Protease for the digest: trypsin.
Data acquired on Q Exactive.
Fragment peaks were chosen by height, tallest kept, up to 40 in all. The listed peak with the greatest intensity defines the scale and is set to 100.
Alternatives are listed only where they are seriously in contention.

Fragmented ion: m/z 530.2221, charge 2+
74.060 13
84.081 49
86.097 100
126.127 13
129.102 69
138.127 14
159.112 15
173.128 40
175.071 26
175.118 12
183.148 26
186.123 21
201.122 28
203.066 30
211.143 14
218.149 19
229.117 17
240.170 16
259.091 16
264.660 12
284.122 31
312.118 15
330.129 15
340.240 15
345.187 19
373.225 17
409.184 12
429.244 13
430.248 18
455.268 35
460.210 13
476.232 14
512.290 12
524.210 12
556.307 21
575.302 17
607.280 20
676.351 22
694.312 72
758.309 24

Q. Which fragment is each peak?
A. 175.071 -> a2 | 175.118 -> y1 | 203.066 -> b2 | 284.122 -> b3-H2O | 345.187 -> y3-CH4SO | 409.184 -> y3 | 460.210 -> y4-CH4SO | 524.210 -> y4 | 607.280 -> y5-CH4SO | 694.312 -> y6-CH4SO | 758.309 -> y6

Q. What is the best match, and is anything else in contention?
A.
1. DSVSFDSM[+15.9949]R (very strong)

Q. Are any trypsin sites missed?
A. Missed sites: 0.

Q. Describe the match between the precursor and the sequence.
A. With a calculated m/z of 530.2242, the error comes to -4.0 ppm.